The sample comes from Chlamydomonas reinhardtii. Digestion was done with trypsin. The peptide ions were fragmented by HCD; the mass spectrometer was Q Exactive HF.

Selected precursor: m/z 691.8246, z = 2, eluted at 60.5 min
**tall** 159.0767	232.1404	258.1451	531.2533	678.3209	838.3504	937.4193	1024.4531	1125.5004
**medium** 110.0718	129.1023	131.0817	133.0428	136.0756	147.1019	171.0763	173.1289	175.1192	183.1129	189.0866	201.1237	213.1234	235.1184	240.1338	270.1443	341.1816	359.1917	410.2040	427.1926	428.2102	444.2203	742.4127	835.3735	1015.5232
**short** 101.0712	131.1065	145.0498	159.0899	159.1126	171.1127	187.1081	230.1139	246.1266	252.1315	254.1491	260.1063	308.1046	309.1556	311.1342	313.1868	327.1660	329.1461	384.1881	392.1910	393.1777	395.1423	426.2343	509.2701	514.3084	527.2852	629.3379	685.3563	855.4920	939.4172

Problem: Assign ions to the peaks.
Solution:
mz,ion
175.1192,y1
232.1404,y2
444.2203,y4
531.2533,y5
678.3209,y6
838.3504,y7
937.4193,y8
1024.4531,y9
1125.5004,y10
159.0767,b2
258.1451,b3
359.1917,b4
939.4172,b9
427.1926,y4-NH3
240.1338,b3-H2O
341.1816,b4-H2O
428.2102,b5-H2O
527.2852,b6-H2O
131.0817,a2
159.1126,internal SV-CO
171.0763,internal TS-H2O
171.1127,internal AV
173.1289,internal VT-CO
183.1129,internal VT-H2O
187.1081,internal SV
189.0866,internal TS
201.1237,internal VT
260.1063,internal VC[+57.0215]
308.1046,internal C[+57.0215]F
133.0428,Imm-C(cam)

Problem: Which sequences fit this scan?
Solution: SAVTSVC[+57.0215]FSPDGR
Reliability: 99%
Other possibilities: none in contention

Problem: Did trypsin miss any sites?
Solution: Missed sites: 0.